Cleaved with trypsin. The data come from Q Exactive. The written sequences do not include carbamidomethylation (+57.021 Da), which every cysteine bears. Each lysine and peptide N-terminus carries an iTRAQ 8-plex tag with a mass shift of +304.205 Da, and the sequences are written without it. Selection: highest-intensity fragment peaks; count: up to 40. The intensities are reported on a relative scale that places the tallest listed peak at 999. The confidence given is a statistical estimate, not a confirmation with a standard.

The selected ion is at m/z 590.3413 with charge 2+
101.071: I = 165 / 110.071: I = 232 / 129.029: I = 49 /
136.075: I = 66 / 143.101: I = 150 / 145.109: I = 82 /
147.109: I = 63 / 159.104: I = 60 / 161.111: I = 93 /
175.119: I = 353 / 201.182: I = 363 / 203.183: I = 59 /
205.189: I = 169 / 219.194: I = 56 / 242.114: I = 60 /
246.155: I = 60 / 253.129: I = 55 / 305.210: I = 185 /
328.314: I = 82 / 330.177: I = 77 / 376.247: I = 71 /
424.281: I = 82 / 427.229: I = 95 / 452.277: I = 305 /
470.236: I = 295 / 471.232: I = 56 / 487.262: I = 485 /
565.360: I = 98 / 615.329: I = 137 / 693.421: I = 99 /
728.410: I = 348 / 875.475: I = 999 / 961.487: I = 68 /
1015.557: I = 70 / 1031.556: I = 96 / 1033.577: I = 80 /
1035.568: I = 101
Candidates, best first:
1. FLQPGSAR (0.95)
Modifications: only the fixed ones | Chemical formula: C46[13C]7H86N15[15N]O14 | Explained intensity: 45% | Backbone bonds with an ion: 5 of 7 | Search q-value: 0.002 | Protein: glutathione transferase (A1E2D1) | Species: Ctenopharyngodon idella | Neutral mass: 1178.668 Da
Fragment annotation:
101.071  imm(Q)
175.119  y1
242.114  internal PGS
246.155  y2
305.210  whole tag
424.281  a1
452.277  b1
470.236  y5-NH3
487.262  y5
565.360  b2
615.329  y6
693.421  b3
728.410  y7